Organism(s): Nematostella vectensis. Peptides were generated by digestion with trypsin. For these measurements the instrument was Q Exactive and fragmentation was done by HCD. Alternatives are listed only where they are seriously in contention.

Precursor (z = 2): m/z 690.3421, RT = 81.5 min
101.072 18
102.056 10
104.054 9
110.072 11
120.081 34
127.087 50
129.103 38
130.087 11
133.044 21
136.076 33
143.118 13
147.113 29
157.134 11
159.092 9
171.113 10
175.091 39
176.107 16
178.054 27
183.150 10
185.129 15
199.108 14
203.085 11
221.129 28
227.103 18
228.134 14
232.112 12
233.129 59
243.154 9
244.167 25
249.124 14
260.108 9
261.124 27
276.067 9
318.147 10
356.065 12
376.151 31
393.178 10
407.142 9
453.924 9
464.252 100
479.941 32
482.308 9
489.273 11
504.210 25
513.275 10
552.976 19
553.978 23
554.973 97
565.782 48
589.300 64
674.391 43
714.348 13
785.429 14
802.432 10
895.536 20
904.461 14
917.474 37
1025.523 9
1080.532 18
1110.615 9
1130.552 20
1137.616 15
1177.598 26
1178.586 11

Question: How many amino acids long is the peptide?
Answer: The peptide has 12 residues.

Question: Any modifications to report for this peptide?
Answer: Modifications to report: none.

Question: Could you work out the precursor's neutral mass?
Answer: By the relation M = (m/z − 1.00728) × 2, M is 1378.670 Da.

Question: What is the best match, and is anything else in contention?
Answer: AMPYDQPIPGYK (99%)

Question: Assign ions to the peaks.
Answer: 147.11 [y(1)]; 464.25 [y(4)]; 674.39 [y(6)]; 917.47 [y(8)]; 1080.53 [y(9)]; 1177.60 [y(10)]; 589.30 [y(10)^2+]; 203.09 [b(2)]; 129.10 [y(1)-18]; 130.09 [y(1)-17]; 175.09 [a(2)]; 318.15 [internal PGY]; 376.15 [internal PYD]; 504.21 [internal PYDQ]; 714.35 [internal PYDQPI]; 101.07 [imm(Q)]; 104.05 [imm(M)]; 136.08 [imm(Y)]